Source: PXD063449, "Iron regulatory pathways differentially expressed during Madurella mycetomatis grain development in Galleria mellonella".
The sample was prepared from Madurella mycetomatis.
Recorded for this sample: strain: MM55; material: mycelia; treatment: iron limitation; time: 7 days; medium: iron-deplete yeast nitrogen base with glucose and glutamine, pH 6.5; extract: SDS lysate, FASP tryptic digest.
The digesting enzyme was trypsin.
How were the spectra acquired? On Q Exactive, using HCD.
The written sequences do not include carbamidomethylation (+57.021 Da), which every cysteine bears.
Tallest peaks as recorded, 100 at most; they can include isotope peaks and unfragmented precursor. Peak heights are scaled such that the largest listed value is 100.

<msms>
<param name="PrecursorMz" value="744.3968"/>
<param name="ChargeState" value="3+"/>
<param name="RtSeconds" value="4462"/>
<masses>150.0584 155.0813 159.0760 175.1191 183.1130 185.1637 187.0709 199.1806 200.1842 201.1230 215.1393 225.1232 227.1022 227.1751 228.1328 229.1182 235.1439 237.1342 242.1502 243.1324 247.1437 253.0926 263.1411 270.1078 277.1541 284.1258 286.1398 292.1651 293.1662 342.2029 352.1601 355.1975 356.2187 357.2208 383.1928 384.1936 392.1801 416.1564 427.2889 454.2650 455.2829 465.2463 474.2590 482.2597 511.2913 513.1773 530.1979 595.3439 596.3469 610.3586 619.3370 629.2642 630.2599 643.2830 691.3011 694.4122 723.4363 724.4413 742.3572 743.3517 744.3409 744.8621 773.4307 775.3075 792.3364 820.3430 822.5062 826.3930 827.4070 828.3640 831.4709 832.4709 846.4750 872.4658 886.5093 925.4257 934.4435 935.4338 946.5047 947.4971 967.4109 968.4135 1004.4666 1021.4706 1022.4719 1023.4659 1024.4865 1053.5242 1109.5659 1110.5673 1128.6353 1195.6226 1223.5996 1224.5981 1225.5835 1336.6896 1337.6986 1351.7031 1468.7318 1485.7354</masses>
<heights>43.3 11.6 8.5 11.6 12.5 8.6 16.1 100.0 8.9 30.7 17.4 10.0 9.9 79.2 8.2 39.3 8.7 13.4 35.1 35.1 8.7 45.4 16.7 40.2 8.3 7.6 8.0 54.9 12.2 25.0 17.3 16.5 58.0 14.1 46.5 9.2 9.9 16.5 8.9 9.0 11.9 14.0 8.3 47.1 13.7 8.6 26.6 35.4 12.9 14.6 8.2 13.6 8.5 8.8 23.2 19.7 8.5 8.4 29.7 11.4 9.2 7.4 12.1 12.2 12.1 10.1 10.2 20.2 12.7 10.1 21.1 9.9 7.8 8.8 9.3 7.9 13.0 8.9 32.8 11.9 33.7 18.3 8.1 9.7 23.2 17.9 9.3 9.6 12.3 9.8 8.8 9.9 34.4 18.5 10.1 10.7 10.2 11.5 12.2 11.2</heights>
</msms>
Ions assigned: 150.06 is y1 | 263.14 is y2 | 792.34 is y6 | 1485.74 is y13 | 227.18 is b2 | 356.22 is b3 | 455.28 is b4 | 1128.64 is b10 | 846.48 is b15++ | 775.31 is y6-NH3 | 1468.73 is y13-NH3 | 199.18 is a2 | 427.29 is a4 | 270.11 is int(PGD) | 286.14 is int(GDL) | 342.20 is int(LEV) | 352.16 is int(VHD) | 383.19 is int(PGDL) | 392.18 is int(EVY) | 416.16 is int(HDY) | 465.25 is int(IVHD) | 482.26 is int(PGDLV) | 530.20 is int(HDYN) | 595.34 is int(PGDLVI) | 200.18 is a2 isotope | 357.22 is b3 isotope | 384.19 is int(PGDL) isotope | 596.35 is int(PGDLVI) isotope
Proposed sequence: ILEVYKPGDLVIVHDYNLM [very strong]
Monoisotopic mass: 2230.1708 Da; Intensity explained: 39%; Backbone bonds with an ion: 9 of 18; Protein match: Trehalose-phosphatase (MMYC01_201933, A0A175WCT4); Neutral mass: 2230.169 Da; Peptide ends: one end was not made by the enzyme; Residues whose order the peaks leave open: Y5-K6, P7-L10, V11-V13, H14-D15, Y16-N17